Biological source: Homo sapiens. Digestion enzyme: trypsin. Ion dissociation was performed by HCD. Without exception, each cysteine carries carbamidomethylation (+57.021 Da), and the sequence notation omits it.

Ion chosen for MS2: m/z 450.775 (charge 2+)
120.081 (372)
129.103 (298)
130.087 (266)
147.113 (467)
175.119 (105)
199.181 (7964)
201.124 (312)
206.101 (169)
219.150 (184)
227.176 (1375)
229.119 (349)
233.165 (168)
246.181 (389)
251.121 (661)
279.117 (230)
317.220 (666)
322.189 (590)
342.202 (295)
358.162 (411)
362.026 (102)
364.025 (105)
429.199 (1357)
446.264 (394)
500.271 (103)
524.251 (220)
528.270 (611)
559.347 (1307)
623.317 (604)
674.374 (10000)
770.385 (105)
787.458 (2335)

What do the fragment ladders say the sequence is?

For precursor m/z 450.775 and charge 2+: neutral mass 899.535 Da.

Beginning at water plus a proton (19.018), read the y ions from the C-terminus:
y1 147.113: +128.095 = K
y2 246.181: +99.068 = V
y3 317.220: +71.039 = A
y4 446.264: +129.044 = E
y5 559.347: +113.083 = L/I
y6 674.374: +115.027 = D
y7 787.458: +113.084 = L/I
From the last y ion up to MH+: 113.08 = L/I

The b-ion series, read from the N-terminus, with a start of 1.007 (one proton):
b2 227.176: +226.169 = a gap consistent with L/I + L/I
b3 342.202: +115.026 = D

It matches IIDLEAVK, which is 899.533 Da by calculation. The steps do not tell L from I, so the letters chosen there are not shown by the ladders.

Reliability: secure
Peak assignments: [(147.113, "y1"), (246.181, "y2"), (317.220, "y3"), (446.264, "y4"), (559.347, "y5"), (674.374, "y6"), (787.458, "y7"), (227.176, "b2"), (342.202, "b3"), (129.103, "y1-H2O"), (130.087, "y1-NH3"), (199.181, "a2"), (201.124, "ID-CO internal"), (229.119, "ID internal"), (358.162, "DLE internal"), (429.199, "DLEA internal")]